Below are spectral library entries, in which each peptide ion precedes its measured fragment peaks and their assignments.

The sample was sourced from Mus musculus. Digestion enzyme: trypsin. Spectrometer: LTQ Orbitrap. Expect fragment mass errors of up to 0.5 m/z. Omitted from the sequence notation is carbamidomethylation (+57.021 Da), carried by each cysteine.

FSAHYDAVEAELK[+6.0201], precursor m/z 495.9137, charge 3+
203.10 | 118 / 266.30 | 167 = y2 / 347.68 | 111 = y6++
348.36 | 65 / 382.89 | 159 / 388.07 | 61
396.93 | 141 = b7++ / 409.23 | 64 / 421.79 | 200
423.15 | 408 / 423.86 | 170 / 428.26 | 89
429.08 | 391 / 432.23 | 542 / 432.90 | 422
437.44 | 211 / 446.22 | 229 = b8++ / 447.01 | 131
466.29 | 340 = y4 / 467.38 | 132 = y4 isotope / 470.10 | 54
478.56 | 94 / 484.69 | 329 / 485.89 | 216
486.52 | 133 / 487.48 | 96 / 511.05 | 91 = b9++
517.11 | 104 / 518.14 | 57 / 546.39 | 65 = b10++
577.35 | 104 = y5-H2O / 579.05 | 803 / 594.81 | 254
595.49 | 999 = y5 / 596.47 | 304 = y5 isotope / 597.56 | 54
606.38 | 60 = b5 / 610.89 | 58 = b11++ / 617.63 | 74
625.67 | 76 / 626.62 | 519 = y11++ / 632.24 | 86
634.27 | 490 / 635.15 | 86 / 643.07 | 833
645.25 | 56 / 661.17 | 56 / 670.14 | 327 = y12++
670.95 | 79 / 675.09 | 201 / 694.43 | 176 = y6
695.44 | 84 = y6 isotope / 700.50 | 77 / 721.40 | 67 = b6
722.41 | 61 / 744.43 | 178 / 745.54 | 71
772.41 | 148 / 773.44 | 117 / 792.31 | 332 = b7
793.26 | 242 / 842.48 | 152 / 891.39 | 188 = b8
892.53 | 125 = b8 isotope
Assignment confidence: near certain

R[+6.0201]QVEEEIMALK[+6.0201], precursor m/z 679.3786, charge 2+
255.10 | 31 / 266.27 | 52 = y2 / 273.14 | 65 = b2-H2O
294.41 | 21 / 337.24 | 46 = y3 / 369.14 | 21
370.26 | 24 / 386.15 | 56 / 390.50 | 39
404.13 | 25 / 407.59 | 24 / 424.16 | 23
445.71 | 60 / 467.28 | 24 / 468.36 | 27 = y4
481.53 | 20 / 502.55 | 29 / 511.45 | 36
519.33 | 42 = b4 / 528.82 | 19 / 532.99 | 25
537.67 | 38 / 538.89 | 30 / 546.38 | 24
546.99 | 34 / 547.81 | 19 / 561.27 | 25
580.32 | 24 / 581.44 | 88 = y5 / 592.73 | 20
607.07 | 21 / 608.82 | 20 / 618.52 | 33
619.52 | 30 / 634.44 | 19 / 635.48 | 419
636.55 | 999 / 648.40 | 65 = b5 / 649.61 | 51
651.50 | 37 / 661.34 | 306 / 662.42 | 516
664.76 | 33 / 666.91 | 63 / 670.27 | 159 = precursor-H2O++
670.97 | 152 / 692.48 | 20 = y6-H2O / 760.98 | 19
777.43 | 200 = b6 / 796.70 | 20 / 839.62 | 24 = y7
889.81 | 85 / 890.53 | 254 = b7 / 993.58 | 35 = a8
1021.43 | 242 = b8 / 1091.80 | 93 / 1092.55 | 462 = b9
1093.59 | 42 = b9 isotope / 1177.76 | 58 / 1195.59 | 38 = y10
1204.99 | 97 / 1205.74 | 276 = b10 / 1206.78 | 52 = b10 isotope
1223.54 | 71
Assignment confidence: near certain

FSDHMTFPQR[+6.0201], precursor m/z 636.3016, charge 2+
322.08 | 40 = a3 / 384.15 | 24 / 405.55 | 35
406.26 | 307 = y3 / 407.37 | 52 = y3 isotope / 452.94 | 147
459.16 | 27 = a4 / 461.67 | 310 = y7++ / 462.27 | 129
469.09 | 37 = b4-H2O / 470.88 | 32 / 484.12 | 26
487.17 | 111 = b4 / 488.30 | 25 = b4 isotope / 490.05 | 24
493.15 | 34 / 501.30 | 34 / 510.42 | 82 = y8-H2O++
519.30 | 107 = y8++ / 519.95 | 27 / 521.20 | 27
536.29 | 25 / 542.08 | 82 / 543.21 | 33
553.20 | 331 = y4 / 553.97 | 70 / 563.20 | 134 = y9++
565.99 | 27 / 568.14 | 41 / 572.26 | 24
590.33 | 27 / 591.22 | 33 / 593.29 | 46
596.85 | 29 / 599.24 | 48 / 600.36 | 57
607.60 | 48 / 609.83 | 94 / 618.11 | 512 = b5
618.95 | 273 = b5 isotope / 621.33 | 68 / 626.60 | 119
627.55 | 999 = precursor-H2O++ / 654.34 | 546 = y5 / 655.39 | 52 = y5 isotope
701.14 | 79 = b6-H2O / 719.11 | 99 = b6 / 720.21 | 51 = b6 isotope
758.37 | 25 / 767.61 | 51 / 785.25 | 518 = y6
786.48 | 131 / 828.28 | 27 / 848.21 | 122 = b7-H2O
849.15 | 72 = b7-H2O isotope / 866.11 | 172 = b7 / 867.23 | 98 = b7 isotope
868.82 | 23 / 921.85 | 34 / 922.53 | 56
923.30 | 35 / 930.17 | 31 / 946.51 | 23
1037.27 | 75 = y8
Assignment confidence: near certain

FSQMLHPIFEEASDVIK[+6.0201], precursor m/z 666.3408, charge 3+
230.08 | 61 / 235.13 | 43 = b2 / 345.10 | 40 = b3-H2O
363.37 | 37 / 464.10 | 33 / 480.54 | 33
494.52 | 57 / 536.28 | 45 / 551.42 | 56 = b9++
559.44 | 38 / 567.60 | 52 / 578.36 | 41
582.48 | 198 / 588.35 | 124 = y15+++ / 589.47 | 35
607.02 | 85 = b10-H2O++ or b5 / 616.07 | 50 = b10++ / 623.48 | 275
624.99 | 45 / 627.36 | 178 = y11++ / 631.27 | 44
638.44 | 145 = y6 / 640.56 | 35 / 645.34 | 86
648.03 | 67 / 649.29 | 140 / 651.49 | 151
654.57 | 124 / 657.08 | 34 / 658.16 | 65
680.42 | 47 = b11++ / 687.03 | 91 = y12-H2O++ / 695.80 | 166 = y12++
696.42 | 52 / 703.43 | 36 / 744.34 | 122 = b6
749.77 | 45 / 752.09 | 59 / 752.75 | 128 = y13++
767.40 | 88 = y7 / 802.89 | 59 / 817.80 | 468 = y14++
818.77 | 43 / 866.25 | 32 / 867.05 | 73
872.77 | 260 / 873.62 | 265 / 874.73 | 59
881.94 | 678 = y15++ / 883.29 | 280 / 884.16 | 999
896.41 | 76 = y8 / 899.11 | 43 / 914.29 | 64
915.31 | 44 / 916.66 | 73 / 921.44 | 51
923.54 | 77 / 925.80 | 408 = y16++ / 930.55 | 106
954.39 | 49 = b8 / 1043.28 | 102 = y9 / 1043.91 | 39
1253.69 | 65 = y11
Assignment confidence: near certain